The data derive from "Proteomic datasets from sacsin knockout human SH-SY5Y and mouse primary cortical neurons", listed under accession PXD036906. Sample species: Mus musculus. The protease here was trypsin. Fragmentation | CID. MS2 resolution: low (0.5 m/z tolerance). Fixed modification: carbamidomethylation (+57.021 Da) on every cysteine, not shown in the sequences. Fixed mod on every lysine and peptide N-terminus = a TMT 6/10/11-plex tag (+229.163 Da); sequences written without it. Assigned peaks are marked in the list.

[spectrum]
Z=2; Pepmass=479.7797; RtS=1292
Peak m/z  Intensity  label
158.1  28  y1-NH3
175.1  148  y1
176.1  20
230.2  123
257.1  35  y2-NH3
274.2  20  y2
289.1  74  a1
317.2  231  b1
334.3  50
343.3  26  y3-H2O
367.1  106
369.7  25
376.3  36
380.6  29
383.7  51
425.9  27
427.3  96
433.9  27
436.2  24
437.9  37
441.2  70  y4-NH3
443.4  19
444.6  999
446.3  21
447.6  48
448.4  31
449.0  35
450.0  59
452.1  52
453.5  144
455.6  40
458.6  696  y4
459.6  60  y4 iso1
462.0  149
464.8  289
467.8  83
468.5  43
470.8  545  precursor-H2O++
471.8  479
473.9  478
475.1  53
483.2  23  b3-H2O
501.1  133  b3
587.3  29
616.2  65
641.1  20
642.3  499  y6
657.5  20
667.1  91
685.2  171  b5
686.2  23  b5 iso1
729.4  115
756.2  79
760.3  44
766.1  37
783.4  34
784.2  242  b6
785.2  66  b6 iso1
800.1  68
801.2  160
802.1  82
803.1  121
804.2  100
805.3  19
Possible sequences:
* SPSPSVR (75%)
* another sequence or form (25%)